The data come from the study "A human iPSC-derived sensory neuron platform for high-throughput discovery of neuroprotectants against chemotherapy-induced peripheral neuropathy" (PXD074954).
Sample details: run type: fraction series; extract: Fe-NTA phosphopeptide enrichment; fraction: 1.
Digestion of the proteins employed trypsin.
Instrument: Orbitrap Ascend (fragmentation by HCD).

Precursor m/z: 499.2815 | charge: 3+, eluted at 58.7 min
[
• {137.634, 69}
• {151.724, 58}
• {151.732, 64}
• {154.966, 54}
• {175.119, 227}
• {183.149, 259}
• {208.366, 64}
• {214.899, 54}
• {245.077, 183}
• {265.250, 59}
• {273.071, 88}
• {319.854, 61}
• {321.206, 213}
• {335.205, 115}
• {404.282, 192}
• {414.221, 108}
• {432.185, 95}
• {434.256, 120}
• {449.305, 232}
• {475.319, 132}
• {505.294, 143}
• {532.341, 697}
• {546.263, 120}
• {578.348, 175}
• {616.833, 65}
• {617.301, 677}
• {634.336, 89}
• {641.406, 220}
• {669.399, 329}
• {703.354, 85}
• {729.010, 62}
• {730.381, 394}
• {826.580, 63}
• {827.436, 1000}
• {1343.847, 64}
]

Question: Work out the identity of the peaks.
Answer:
175.119  y1
546.263  y4
617.301  y5
730.381  y6
827.436  y7
414.221  y7++
404.282  b1
475.319  b2
532.341  b3
669.399  b4
335.205  b4++
641.406  a4

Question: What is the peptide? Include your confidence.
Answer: (tmtpro)-VAGHPLAQNER
Est. probability: 99%